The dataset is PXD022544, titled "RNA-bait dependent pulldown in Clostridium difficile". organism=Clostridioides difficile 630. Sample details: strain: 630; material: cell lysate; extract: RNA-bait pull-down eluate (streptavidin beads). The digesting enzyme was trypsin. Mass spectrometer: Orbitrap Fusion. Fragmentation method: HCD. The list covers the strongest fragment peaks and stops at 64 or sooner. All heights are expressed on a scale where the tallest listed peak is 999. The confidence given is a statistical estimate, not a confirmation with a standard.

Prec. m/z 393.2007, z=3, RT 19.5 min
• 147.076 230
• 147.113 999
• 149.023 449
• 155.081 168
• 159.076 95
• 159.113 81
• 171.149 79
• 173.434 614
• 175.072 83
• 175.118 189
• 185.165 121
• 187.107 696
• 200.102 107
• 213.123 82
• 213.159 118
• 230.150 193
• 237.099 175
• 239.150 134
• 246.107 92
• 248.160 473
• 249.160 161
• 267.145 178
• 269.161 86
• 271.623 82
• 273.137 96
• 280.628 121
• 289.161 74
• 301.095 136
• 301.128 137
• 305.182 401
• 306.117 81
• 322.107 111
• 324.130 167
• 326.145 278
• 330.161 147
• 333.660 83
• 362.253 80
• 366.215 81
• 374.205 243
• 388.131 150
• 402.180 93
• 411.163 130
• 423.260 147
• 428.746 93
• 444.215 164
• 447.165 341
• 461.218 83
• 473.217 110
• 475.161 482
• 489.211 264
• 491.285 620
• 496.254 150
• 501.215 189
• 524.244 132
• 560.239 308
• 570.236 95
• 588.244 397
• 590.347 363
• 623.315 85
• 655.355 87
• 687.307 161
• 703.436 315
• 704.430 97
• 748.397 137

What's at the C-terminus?
The residue is lysine (K).

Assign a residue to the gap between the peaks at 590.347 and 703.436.
A difference of 113.089 is observed; it matches leucine or isoleucine (L/I), residue mass 113.084.

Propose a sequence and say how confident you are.
SSM[Oxidation]H[Oxidation]LVVSGTK [strong]

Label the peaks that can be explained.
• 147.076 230 a2+
• 147.113 999 y1+
• 149.023 449 ?
• 155.081 168 ?
• 159.076 95 int. GT
• 159.113 81 int. VS-CO
• 171.149 79 ?
• 173.434 614 ?
• 175.072 83 b2+
• 175.118 189 ?
• 185.165 121 int. LV-CO
• 187.107 696 int. VS
• 200.102 107 ?
• 213.123 82 ?
• 213.159 118 int. LV
• 230.150 193 y2-H2O+
• 237.099 175 ?
• 239.150 134 int. H[Oxidation]L-CO
• 246.107 92 int. SGT
• 248.160 473 y2+
• 249.160 161 ?
• 267.145 178 int. H[Oxidation]L
• 269.161 86 ?
• 271.623 82 ?
• 273.137 96 ?
• 280.628 121 ?
• 289.161 74 ?
• 301.095 136 int. M[Oxidation]H[Oxidation]
• 301.128 137 ?
• 305.182 401 y3+
• 306.117 81 ?
• 322.107 111 b3+
• 324.130 167 ?
• 326.145 278 ?
• 330.161 147 ?
• 333.660 83 ?
• 362.253 80 ?
• 366.215 81 int. H[Oxidation]LV
• 374.205 243 y4-H2O+
• 388.131 150 int. SM[Oxidation]H[Oxidation]
• 402.180 93 ?
• 411.163 130 b4-CH4SO+
• 423.260 147 ?
• 428.746 93 y8++
• 444.215 164 ?
• 447.165 341 a4+
• 461.218 83 ?
• 473.217 110 ?
• 475.161 482 b4+
• 489.211 264 ?
• 491.285 620 y5+
• 496.254 150 ?
• 501.215 189 int. SM[Oxidation]H[Oxidation]L
• 524.244 132 b5-CH4SO+
• 560.239 308 ?
• 570.236 95 b5-H2O+
• 588.244 397 b5+
• 590.347 363 y6+
• 623.315 85 b6-CH4SO+
• 655.355 87 ?
• 687.307 161 b6+
• 703.436 315 y7+
• 704.430 97 ?
• 748.397 137 ?

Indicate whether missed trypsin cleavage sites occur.
Count: 0.

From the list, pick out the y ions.
y1, y2, y3, y5, y6, y7 and y8.